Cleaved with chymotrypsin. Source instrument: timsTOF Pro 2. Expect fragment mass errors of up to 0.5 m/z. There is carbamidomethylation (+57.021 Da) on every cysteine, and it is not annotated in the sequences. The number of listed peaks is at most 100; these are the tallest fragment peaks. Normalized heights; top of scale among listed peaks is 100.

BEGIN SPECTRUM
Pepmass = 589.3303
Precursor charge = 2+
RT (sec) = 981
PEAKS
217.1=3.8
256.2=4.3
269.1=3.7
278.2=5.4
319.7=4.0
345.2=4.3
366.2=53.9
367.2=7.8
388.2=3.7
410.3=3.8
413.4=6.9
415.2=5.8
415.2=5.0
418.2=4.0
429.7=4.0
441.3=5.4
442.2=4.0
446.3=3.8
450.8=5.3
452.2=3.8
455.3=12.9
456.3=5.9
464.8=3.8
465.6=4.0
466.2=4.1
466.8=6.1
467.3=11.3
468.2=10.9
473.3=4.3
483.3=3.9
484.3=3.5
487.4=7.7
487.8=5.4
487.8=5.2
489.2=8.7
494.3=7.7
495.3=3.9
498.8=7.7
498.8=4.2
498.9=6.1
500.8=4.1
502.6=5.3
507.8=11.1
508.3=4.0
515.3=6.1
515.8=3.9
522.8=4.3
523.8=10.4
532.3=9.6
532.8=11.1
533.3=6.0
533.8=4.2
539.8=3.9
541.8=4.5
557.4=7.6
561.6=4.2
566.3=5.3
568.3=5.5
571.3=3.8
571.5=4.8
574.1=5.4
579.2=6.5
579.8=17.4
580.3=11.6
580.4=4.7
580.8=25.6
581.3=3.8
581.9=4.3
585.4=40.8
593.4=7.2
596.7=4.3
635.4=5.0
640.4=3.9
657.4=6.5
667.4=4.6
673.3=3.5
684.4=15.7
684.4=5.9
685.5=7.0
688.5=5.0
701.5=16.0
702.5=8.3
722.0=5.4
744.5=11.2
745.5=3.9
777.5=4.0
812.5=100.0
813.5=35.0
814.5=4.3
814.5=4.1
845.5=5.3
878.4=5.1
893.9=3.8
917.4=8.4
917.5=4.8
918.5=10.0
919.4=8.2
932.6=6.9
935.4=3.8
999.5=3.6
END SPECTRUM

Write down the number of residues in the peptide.
Its length is 10 residues.

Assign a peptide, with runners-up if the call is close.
{"LRVSEVKPSY": 0.99}

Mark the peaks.
812.5 [b7], 366.2 [y3], 585.4 [b5], 813.5 [b7 isotope], 684.4 [b6], 580.3 [p-H2O^2], 532.8 [y9^2], 523.8 [y9-H2O^2], 367.2 [y3 isotope], 494.3 [y4], 593.4 [y5], 568.3 [b5-NH3], 667.4 [b6-NH3], 269.1 [y2]

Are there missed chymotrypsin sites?
1, C-terminal to L1.

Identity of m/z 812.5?
m/z 812.5, ion b7, the first 7 residues (LRVSEVK), charge 1+.

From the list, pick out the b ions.
b5, b6 and b7.

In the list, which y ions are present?
y2, y3, y4, y5 and y9.